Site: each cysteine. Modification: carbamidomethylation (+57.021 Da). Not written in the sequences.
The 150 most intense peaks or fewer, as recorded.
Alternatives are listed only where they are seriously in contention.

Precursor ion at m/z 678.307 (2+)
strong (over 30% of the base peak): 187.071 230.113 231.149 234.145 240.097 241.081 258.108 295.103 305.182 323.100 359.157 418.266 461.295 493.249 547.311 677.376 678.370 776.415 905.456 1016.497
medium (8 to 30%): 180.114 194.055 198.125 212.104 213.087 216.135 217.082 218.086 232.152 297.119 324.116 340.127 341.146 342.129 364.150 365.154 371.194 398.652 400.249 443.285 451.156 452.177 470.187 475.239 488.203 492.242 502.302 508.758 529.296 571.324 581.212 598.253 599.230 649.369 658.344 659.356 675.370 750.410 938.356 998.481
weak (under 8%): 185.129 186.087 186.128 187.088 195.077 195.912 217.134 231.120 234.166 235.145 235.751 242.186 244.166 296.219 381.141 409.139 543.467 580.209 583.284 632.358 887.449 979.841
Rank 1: GGGEQETQELASK plus a sodium ion in place of a proton (+21.982 Da), site not determined 90%
Protein: Transcriptional regulator protein Pur-beta (PURB, Q96QR8)
Protein positions: 25-37
Taxon: Homo sapiens
Measured neutral mass: 1354.599 Da
Peak identities:
234.145,y2
305.182,y3
418.266,y4
547.311,y5
675.370,y6
776.415,y7
905.456,y8
323.100,b4
451.156,b5
938.356,b9
216.135,y2-H2O
400.249,y4-H2O
529.296,y5-H2O
658.344,y6-NH3
887.449,y8-H2O
1016.497,y9-NH3
508.758,y9-NH3++
295.103,a4
341.146,internal QET-H2O
359.157,internal QET
371.194,internal QEL
488.203,internal ETQE

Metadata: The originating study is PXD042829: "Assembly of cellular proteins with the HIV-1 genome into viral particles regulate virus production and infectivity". The specimen is from Homo sapiens. ivRIC and PURA/B IP eluates by SP3, Rev IP by FASP, SupT1 lysates by urea digestion; TCEP/CAA, trypsin; nanoLC C18 (30 or 60 min gradient) on Q Exactive, DDA top10 HCD; MaxQuant LFQ/iBAQ. Recorded for this sample: strain: Jurkat Flp-In T-REx; material: GFP-trap immunoprecipitate from cell lysate. The protease here was trypsin. Mass spectrometer: Q Exactive. Multiply charged fragments may be listed at their singly charged m/z, since the data were charge-deconvoluted.